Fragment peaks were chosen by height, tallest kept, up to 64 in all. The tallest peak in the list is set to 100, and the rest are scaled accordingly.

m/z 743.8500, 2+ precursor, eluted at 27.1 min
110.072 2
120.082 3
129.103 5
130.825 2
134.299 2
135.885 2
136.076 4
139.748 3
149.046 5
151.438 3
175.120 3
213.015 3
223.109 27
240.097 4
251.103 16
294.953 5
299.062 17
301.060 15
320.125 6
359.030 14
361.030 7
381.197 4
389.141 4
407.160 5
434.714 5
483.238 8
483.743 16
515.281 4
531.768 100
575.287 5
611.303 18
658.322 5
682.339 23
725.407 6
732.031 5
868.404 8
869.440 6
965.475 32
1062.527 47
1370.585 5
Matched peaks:
110.072 imm(H)
136.076 imm(Y)
175.120 y1
223.109 a2
251.103 b2
320.125 b3-H2O
381.197 internal PPW
407.160 b4-H2O
434.714 y7^2
483.238 y8^2
531.768 y9^2
575.287 y10^2
611.303 y5
682.339 y6
965.475 y8
1062.527 y9
Sequence: SYSSPPWAGQHNR
Assignment confidence: confident, 99%
Formula: C65H91N21O20
Monoisotopic mass: 1485.6749 Da
Error: +7.1 ppm
Source protein: Transcription factor Dp family member 3 (TFDP3, Q5H9I0)
Protein positions: 90-102
Organism: Homo sapiens
Order not fixed by the main ion series: S1-Y2, G9-N12

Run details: The origin of the sample is Homo sapiens. Ion dissociation was performed by HCD.